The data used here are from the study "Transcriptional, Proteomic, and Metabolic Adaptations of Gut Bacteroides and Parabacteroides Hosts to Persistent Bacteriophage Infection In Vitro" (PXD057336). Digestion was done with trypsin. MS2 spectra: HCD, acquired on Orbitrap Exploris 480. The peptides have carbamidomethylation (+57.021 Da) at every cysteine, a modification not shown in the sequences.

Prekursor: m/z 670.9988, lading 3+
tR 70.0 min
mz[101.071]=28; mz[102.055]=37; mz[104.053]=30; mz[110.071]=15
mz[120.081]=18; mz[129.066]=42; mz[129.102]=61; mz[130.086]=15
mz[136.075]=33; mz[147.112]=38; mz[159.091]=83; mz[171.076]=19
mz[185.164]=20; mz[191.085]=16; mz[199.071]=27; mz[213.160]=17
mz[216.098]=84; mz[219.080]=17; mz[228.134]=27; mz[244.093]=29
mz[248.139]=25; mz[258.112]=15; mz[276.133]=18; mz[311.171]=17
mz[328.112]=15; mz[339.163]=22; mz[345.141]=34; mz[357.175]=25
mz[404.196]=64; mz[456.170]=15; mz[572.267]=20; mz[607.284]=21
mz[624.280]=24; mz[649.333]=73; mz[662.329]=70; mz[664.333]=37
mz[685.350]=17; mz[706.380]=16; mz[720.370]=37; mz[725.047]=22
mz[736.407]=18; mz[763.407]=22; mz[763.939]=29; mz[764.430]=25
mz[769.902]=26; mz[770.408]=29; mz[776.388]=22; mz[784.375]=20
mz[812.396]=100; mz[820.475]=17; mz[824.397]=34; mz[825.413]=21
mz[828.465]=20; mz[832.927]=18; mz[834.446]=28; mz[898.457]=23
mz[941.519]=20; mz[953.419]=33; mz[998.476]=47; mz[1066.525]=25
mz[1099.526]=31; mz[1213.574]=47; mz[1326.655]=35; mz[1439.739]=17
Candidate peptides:
#1 TNEQVILNTWYGGEMKK - 90%
Formula: C89H139N23O28S
Monoisotopic mass: 2009.9881 Da
Explained intensity: 61%
Cleavages seen: 11 of 16
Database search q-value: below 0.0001
Measured neutral mass: 2009.975 Da
Residues whose order the peaks leave open: T1-N2, G12-K16
Assignments: 101.071 is immonium Q, 102.055 is immonium E, 104.053 is immonium M, 129.102 is y1-H2O, 130.086 is y1-NH3, 136.075 is immonium Y, 147.112 is y1, 159.091 is immonium W, 185.164 is VI-CO internal, 199.071 is b2-NH3, 213.160 is VI internal, 216.098 is b2, 228.134 is QV internal, 244.093 is NE internal, 328.112 is b3-NH3, 339.163 is EQV-H2O internal, 345.141 is b3, 357.175 is EQV internal, 456.170 is b4-NH3, 572.267 is b5, 607.284 is y10++, 649.333 is y6, 685.350 is b6, 720.370 is y12++, 769.902 is y13++, 770.408 is y13++ isotope, 812.396 is y7, 825.413 is y14-NH3++, 898.457 is y15++, 998.476 is y8, 1099.526 is y9, 1213.574 is y10, 1326.655 is y11, 1439.739 is y12